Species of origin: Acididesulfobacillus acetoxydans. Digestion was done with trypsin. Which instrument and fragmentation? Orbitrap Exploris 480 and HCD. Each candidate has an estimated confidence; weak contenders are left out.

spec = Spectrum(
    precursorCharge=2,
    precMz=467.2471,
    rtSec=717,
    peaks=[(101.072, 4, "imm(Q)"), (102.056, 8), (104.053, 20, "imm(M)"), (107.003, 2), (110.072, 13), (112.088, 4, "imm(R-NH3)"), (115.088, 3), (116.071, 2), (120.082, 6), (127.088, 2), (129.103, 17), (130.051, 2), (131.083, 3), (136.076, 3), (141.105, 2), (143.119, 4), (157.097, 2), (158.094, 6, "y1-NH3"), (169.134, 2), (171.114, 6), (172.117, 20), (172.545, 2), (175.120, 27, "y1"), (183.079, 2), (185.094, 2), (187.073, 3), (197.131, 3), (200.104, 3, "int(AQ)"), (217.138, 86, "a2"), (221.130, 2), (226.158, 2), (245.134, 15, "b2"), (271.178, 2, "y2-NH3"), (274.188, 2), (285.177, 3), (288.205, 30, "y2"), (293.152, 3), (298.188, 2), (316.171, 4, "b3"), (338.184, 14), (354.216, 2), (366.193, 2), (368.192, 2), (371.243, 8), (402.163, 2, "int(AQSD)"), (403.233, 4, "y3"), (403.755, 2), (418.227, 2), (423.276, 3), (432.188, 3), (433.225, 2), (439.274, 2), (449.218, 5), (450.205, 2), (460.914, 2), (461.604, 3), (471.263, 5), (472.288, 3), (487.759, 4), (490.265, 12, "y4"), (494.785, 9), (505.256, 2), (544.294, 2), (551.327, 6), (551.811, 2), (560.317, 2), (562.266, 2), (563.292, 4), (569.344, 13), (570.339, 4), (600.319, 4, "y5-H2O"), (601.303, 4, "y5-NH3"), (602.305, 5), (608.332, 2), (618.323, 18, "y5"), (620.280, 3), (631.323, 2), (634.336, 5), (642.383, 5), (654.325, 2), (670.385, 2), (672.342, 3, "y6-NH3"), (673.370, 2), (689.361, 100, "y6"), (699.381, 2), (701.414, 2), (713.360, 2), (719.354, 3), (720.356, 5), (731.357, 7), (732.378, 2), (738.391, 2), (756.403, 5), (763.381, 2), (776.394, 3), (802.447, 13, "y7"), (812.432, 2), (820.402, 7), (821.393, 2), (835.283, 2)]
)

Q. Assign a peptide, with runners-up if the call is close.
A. MIAQSDLR
Reliability: near certain, 99%

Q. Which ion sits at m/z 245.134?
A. Assignment for m/z 245.134: b2, i.e. the first 2 residues (MI), charge 1+.

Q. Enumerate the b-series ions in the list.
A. b2 and b3.

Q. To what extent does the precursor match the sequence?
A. Theory gives m/z 467.2448; the error is then +5.0 ppm.

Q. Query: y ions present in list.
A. y1, y2, y3, y4, y5, y6 and y7.